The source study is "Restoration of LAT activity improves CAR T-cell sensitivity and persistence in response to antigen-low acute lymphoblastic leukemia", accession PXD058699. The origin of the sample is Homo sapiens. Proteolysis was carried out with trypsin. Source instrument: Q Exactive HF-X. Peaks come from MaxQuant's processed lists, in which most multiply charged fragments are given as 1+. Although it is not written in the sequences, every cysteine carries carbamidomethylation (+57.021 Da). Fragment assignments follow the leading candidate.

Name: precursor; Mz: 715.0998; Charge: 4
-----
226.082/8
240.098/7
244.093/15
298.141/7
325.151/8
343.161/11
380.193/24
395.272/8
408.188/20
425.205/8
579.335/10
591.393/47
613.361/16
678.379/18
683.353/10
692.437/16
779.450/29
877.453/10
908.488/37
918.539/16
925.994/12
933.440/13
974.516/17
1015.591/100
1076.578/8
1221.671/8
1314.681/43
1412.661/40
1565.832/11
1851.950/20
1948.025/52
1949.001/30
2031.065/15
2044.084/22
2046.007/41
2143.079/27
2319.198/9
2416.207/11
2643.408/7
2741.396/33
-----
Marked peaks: 1015.591 y9 | 1948.025 y19-98 | 591.393 y5 | 2046.007 y19 | 974.516 y19-98^2 | 918.539 y8 | 692.437 y6 | 613.361 b6-18 | 244.093 b2 | 925.994 y18-98^2 | 343.161 b3 | 1565.832 y15-98 | 395.272 y3 | 226.082 b2-18 | 1221.671 y11-98 | 425.205 b4-17 | 325.151 b3-18
Shortlist:
1. QDVVGK(+4.03)T(+79.97)PPSTTVGSHS(+79.97)PPETPVLTR(+6.02) (75%)
2. QDVVGK(+4.03)T(+79.97)PPSTT(+79.97)VGSHSPPETPVLTR(+6.02) (5%)
3. QDVVGK(+4.03)T(+79.97)PPSTTVGS(+79.97)HSPPETPVLTR(+6.02) (5%)
The fragments leave the site open.
Source protein: MYND-type zinc finger-containing chromatin reader ZMYND8 (ZMYND8, Q9ULU4) | Observed mass: 2856.370 Da